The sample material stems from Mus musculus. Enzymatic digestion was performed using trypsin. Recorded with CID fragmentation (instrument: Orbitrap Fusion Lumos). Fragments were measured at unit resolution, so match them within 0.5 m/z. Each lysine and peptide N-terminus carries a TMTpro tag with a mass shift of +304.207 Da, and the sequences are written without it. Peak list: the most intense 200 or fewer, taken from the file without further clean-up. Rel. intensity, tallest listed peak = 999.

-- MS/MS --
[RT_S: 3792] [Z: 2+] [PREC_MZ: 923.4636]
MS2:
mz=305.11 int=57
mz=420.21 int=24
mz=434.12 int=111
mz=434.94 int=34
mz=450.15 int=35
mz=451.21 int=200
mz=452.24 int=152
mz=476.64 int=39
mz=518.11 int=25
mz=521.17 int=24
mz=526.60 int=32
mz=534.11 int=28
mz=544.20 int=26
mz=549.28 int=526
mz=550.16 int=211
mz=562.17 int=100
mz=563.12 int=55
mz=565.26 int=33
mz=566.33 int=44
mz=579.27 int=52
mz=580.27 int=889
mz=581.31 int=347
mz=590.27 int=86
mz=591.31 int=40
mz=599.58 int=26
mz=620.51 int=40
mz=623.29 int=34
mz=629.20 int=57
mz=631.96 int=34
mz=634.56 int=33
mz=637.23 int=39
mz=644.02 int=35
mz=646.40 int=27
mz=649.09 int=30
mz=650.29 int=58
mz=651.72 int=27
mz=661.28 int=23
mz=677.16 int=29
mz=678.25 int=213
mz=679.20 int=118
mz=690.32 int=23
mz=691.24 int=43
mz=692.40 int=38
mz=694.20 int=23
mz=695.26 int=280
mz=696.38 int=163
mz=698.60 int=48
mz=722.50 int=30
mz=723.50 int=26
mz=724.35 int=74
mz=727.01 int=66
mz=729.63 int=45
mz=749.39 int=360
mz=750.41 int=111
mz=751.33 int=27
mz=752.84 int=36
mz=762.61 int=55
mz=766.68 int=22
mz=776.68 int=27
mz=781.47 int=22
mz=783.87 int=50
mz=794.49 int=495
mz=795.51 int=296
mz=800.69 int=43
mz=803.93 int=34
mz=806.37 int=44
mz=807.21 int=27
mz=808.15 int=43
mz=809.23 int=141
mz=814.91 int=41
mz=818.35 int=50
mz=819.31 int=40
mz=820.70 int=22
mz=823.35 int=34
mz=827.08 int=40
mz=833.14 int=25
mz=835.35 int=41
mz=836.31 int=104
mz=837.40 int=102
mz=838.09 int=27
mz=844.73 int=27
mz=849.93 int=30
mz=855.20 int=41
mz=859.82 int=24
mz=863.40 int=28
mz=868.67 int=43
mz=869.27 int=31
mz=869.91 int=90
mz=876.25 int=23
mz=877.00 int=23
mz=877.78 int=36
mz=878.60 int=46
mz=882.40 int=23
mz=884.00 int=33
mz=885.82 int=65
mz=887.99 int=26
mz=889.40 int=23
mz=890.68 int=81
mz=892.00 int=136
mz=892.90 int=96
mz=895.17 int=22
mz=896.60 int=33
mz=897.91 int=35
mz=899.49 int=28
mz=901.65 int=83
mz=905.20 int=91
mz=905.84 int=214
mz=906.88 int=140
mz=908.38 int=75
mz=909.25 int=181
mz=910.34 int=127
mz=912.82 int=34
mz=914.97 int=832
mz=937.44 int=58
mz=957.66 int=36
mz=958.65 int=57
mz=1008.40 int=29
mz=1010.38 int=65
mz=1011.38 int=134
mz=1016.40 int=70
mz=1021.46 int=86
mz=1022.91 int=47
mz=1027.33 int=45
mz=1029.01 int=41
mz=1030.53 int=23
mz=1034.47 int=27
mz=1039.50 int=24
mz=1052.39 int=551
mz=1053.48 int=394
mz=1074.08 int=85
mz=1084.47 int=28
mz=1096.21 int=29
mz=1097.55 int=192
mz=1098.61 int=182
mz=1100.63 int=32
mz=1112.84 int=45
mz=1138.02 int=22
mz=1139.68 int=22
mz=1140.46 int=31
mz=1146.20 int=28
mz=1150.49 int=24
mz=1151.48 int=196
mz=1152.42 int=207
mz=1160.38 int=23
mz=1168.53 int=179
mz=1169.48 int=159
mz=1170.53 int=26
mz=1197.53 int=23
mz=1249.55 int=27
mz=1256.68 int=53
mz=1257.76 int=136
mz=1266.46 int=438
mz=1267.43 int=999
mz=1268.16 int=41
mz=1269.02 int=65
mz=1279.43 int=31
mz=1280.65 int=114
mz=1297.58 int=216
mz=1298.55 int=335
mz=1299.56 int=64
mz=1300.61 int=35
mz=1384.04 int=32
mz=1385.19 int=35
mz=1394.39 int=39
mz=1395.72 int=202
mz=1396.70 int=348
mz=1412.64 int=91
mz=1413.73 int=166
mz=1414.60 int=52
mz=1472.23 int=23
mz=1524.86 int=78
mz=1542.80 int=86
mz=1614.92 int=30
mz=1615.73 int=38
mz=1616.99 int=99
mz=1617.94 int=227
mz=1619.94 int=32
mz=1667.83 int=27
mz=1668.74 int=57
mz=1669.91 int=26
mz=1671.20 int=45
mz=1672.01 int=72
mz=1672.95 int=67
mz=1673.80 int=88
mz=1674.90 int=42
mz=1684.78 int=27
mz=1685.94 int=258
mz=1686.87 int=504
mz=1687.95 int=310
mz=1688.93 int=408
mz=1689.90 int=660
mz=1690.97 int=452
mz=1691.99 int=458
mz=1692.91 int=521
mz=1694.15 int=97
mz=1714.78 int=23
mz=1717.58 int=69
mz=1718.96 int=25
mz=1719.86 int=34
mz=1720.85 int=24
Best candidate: EDEASTDVDEK
Estimated confidence: confident
Mods: only the fixed ones; Molecular formula: C64[13C]14H126N14[15N]4O32; Monoisotopic mass: 1844.9137 Da; Mass error: -0.5 ppm; Explained intensity: 33%; Protein's organism: Mus musculus; Stretches of unproven order: none
Annotation:
434.12 b1
434.94 b1 M+1
451.21 y1
521.17 a2
549.28 b2 or y7++
580.27 y2
581.31 y2 M+1
650.29 a3
678.25 b3
679.20 b3 M+1
695.26 y3
696.38 y3 M+1
749.39 b4
750.41 b4 M+1
794.49 y4
795.51 y4 M+1
818.35 b5-H2O
836.31 b5
937.44 b6
1010.38 y6
1034.47 b7-H2O
1052.39 b7
1053.48 b7 M+1
1097.55 y7
1150.49 y8-H2O
1151.48 b8
1168.53 y8
1169.48 y8 M+1
1266.46 b9
1280.65 y9-NH3
1297.58 y9
1412.64 y10